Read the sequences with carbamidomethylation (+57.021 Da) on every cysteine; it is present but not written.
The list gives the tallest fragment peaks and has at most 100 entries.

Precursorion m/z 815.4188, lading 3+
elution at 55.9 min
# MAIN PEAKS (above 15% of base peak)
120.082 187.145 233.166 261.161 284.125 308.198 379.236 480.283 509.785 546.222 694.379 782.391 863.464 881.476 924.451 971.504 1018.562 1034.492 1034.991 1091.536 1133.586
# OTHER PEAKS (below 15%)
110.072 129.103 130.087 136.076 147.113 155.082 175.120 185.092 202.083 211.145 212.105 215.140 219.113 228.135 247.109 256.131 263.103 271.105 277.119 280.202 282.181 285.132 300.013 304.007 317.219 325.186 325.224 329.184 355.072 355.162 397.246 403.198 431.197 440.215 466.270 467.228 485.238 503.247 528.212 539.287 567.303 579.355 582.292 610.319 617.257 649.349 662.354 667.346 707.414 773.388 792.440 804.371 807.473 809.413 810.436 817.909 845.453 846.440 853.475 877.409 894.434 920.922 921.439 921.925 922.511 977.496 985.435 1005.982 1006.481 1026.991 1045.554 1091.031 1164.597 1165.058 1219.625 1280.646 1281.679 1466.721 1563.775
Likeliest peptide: TLNSSPPLAPGEFDPNIDVYGIK
ID confidence: 99%
Mods: none; Calculated mass: 2443.2271 Da; Intensity explained: 66%; Cleavages seen: 14 of 22; From protein: Phosphatidylinositol 5-phosphate 4-kinase type-2 alpha (PIP4K2A, P48426); Protein positions: 320-342; Neutral mass: 2443.235 Da; Order not shown by the fragments: T1-L2, P6-L8, G11-E12, P15-I17, G21-I22
Annotation: 120.082 -> imm. F, 129.103 -> y1-18, 130.087 -> y1-17, 136.076 -> imm. Y, 147.113 -> y1, 155.082 -> internal PG, 185.092 -> internal SP, 187.145 -> a2, 202.083 -> internal NS, 211.145 -> internal PL, 212.105 -> internal PN, 215.140 -> b2, 228.135 -> internal LN, 263.103 -> internal FD, 277.119 -> internal EF, 282.181 -> internal PLA, 284.125 -> internal PGE, 308.198 -> internal PPL, 317.219 -> y3, 325.186 -> internal PNI, 329.184 -> b3, 355.162 -> internal APGE, 379.236 -> internal PPLA, 431.197 -> internal PGEF, 440.215 -> internal DPNI, 480.283 -> y4, 485.238 -> b5-18, 503.247 -> b5, 509.785 -> y9(2+), 539.287 -> internal PNIDV, 546.222 -> internal PGEFD, 567.303 -> y10(2+), 579.355 -> y5, 582.292 -> b6-18, 694.379 -> y6, 773.388 -> y14-18(2+), 782.391 -> y14(2+), 809.413 -> prec-18(3+), 810.436 -> b8, 817.909 -> y15(2+), 853.475 -> a9, 863.464 -> b9-18, 881.476 -> b9, 971.504 -> y18(2+), 1018.562 -> y9, 1133.586 -> y10, 1164.597 -> b12, 1280.646 -> y11, 1466.721 -> y13, 1563.775 -> y14

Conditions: Organism: Homo sapiens. Fragmentation = HCD.